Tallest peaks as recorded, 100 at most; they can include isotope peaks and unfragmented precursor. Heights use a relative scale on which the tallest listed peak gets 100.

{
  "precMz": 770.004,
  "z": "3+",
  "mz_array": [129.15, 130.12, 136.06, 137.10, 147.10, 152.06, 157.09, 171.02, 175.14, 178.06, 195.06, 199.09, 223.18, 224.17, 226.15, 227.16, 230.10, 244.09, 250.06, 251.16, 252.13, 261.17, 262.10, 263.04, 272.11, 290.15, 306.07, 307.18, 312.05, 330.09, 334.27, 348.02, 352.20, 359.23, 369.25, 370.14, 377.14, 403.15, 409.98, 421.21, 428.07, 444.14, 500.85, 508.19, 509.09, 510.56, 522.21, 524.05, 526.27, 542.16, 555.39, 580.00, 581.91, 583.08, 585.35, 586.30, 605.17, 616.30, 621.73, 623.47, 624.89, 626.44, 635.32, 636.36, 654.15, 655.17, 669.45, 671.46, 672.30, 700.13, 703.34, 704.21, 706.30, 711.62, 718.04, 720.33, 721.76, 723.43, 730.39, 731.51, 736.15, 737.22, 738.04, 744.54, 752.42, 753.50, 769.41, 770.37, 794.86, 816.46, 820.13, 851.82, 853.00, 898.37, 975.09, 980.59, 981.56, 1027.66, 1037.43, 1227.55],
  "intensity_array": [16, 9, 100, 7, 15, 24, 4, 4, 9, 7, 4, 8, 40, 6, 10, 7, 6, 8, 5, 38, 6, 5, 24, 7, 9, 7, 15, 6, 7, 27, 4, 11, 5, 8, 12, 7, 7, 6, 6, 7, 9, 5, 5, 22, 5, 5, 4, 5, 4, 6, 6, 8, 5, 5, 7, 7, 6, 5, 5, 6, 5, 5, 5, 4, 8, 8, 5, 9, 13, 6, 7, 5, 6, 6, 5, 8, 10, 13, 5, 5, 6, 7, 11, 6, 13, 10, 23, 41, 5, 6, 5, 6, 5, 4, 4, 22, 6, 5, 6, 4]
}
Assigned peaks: [(147.10, "y(1)+ +K"), (262.10, "y(2)+ +D"), (377.14, "y(3)+ +D"), (508.19, "y(4)+ +M"), (251.16, "b(2)+ +HL"), (352.20, "b(3)+ +T"), (723.43, "b(6)+ +QQD"), (703.34, "b(12)++"), (129.15, "y(1)-H2O+"), (244.09, "y(2)-H2O+"), (605.17, "y(5)-H2O+"), (403.15, "y(7)-H3PO4++"), (706.30, "b(6)-NH3+"), (851.82, "b(15)-H3PO4++"), (975.09, "b(17)-H3PO4++"), (223.18, "a(2)+"), (980.59, "y(17)-H3PO4++ or b(8)+"), (509.09, "y(4)+ iso1")]
Peptide call: HLTQQDTRPAEQS(+79.97)LDMDDK
Estimated probability: 95%
Competing matches: none in contention
Mods: phosphorylation on S13 | Matched intensity: 26% | From protein: Band 4.1-like protein 1 (Epb41l1, Q9Z2H5) | Position in protein: 48-66 | Residues the ladder does not order: H1-L2, Q4-D6, T7-Q12, S13-D15

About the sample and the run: The sample material stems from Mus musculus. MS instrument: Orbitrap Fusion Lumos. Fragment m/z values are accurate only to about 0.5.